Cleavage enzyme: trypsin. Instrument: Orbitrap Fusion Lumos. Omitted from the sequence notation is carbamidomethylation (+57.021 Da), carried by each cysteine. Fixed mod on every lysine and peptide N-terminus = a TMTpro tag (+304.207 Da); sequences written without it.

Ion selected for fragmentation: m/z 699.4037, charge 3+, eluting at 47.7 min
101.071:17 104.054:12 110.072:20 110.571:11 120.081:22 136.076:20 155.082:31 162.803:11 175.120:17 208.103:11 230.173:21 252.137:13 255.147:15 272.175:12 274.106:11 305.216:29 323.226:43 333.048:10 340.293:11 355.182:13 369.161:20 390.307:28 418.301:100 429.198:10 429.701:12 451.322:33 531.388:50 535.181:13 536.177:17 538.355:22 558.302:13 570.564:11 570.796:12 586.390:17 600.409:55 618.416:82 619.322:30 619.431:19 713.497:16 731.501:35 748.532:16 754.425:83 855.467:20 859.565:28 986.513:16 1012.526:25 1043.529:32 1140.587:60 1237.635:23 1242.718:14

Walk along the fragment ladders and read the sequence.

Taking the precursor at m/z 699.4037 with its charge of 3+, we get a neutral mass of 2095.189 Da.

y ladder, read from the C-terminal end, beginning with water plus a proton (19.018):
y1 175.120: +156.102 = R
y2 272.175: +97.055 = P
y? 558.302: +286.127 = a gap, left open
y? 754.425: +196.123 = a gap that may be P + V (this step gives no order)
y? 855.467: +101.042 = T
y? 986.513: +131.046 = M
y? 1043.529: +57.016 = G
y? 1140.587: +97.058 = P
y? 1237.635: +97.048 = P
Mass difference, last y ion to MH+: 858.56 = a gap, left open

b series (read from the N-terminus; start 1.007, a proton):
b1 418.301: +417.294 = L/I with the terminal +304.21
b2 531.388: +113.087 = L/I
b3 618.416: +87.028 = S
b4 731.501: +113.085 = L/I
b5 859.565: +128.064 = Q

Putting the steps together: LLSLQPPGMT[196.123 Da][286.127 Da]PR. This is not a full sequence. Read L as L or I.

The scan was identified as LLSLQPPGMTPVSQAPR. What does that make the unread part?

PV weighs 196.121, for the gap of 196.123.
SQA weighs 286.128, for the gap of 286.127.
The peptide's calculated mass is 2095.178 Da.

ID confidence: confident, 99%
Assignments:
Imm-Q 101.071
Imm-M 104.054
PG internal 155.082
y_1+ 175.120
PPG internal 252.137
y_2-NH3+ 255.147
y_2+ 272.175
cleaved tag 305.216
a_1+ 390.307
b_1+ 418.301
b_2+ 531.388
y_5+ 558.302
y_11++ 570.796
b_3-H2O+ 600.409
b_3+ 618.416
y_12++ 619.322
b_4-H2O+ 713.497
b_4+ 731.501
y_7+ 754.425
y_8+ 855.467
b_5+ 859.565
y_9+ 986.513
y_10+ 1043.529
y_11+ 1140.587
y_12+ 1237.635